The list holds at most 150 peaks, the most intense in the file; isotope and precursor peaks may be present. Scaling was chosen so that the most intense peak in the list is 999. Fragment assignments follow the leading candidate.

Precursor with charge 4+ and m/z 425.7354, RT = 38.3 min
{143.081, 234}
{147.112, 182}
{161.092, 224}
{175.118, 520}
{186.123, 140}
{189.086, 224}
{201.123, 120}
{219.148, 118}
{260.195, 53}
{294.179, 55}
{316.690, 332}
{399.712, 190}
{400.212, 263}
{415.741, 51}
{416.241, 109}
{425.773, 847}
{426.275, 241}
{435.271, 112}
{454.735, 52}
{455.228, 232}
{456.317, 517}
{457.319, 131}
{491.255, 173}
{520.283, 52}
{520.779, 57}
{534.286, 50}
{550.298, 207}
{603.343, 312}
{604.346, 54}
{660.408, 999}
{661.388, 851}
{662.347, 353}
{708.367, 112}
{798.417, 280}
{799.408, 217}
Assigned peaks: y1 +R (175.12), y4 +TTN (491.26), y7 +HGL (798.42), y7^2 (399.71), y9^2 +IQ[Deamidated] (520.78), y12^2 +DLF (708.37), y14^3 +GK (534.29), b4 (400.21), b9^2 (520.28), y8-18^2 (455.23)
Rank 1: VGKDLFIQ[Deamidated]HGLTTNR
Confidence in the match: 65%
Other possibilities: VGKDLFIQHGLTTNR as its M+1 isotope (confidence 20%); VGKDLFIQHGLTTN[Deamidated]R (confidence 5%)

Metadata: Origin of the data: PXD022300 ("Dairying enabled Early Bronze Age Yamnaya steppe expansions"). Experimental condition: organism: Homo sapiens; material: dental calculus (ancient). Digestion: trypsin. The mass spectrometer was Q Exactive HF.